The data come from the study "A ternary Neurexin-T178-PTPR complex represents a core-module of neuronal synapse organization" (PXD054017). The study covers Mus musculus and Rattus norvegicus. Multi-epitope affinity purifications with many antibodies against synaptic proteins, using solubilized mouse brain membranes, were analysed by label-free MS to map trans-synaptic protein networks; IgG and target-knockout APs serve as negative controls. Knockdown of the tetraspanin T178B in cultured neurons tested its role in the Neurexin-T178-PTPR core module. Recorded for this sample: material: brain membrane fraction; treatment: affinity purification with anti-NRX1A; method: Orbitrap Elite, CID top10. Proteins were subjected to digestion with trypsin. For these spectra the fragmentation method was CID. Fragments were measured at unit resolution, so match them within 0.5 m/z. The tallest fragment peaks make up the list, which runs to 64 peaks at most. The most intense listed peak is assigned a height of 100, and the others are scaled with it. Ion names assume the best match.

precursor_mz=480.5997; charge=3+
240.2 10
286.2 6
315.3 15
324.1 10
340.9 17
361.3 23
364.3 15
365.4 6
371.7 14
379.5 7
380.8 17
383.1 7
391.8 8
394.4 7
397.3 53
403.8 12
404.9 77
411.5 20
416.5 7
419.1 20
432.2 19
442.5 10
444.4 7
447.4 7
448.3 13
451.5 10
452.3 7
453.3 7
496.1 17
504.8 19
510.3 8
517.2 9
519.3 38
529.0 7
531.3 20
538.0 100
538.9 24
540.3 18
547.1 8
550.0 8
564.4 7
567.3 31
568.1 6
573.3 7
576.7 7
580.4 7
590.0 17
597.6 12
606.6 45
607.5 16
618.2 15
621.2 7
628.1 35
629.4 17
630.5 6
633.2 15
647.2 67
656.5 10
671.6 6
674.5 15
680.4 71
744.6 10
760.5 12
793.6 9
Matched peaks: 361.3 [y2]; 432.2 [y3]; 519.3 [y4]; 647.2 [y5]; 760.5 [y6]; 380.8 [y6++]; 510.3 [b5]; 567.3 [b6]; 680.4 [b7]; 340.9 [b7++]; 397.3 [b8++]; 504.8 [b10++]; 540.3 [b11++]; 531.3 [b11-H2O++]
Call: RNPAAGLIQSAWR [very high, 99%]
Elemental formula: C63H102N22O17; Calculated mass: 1438.7793 Da; Order not fixed by the main ion series: R1-A5, W12-R13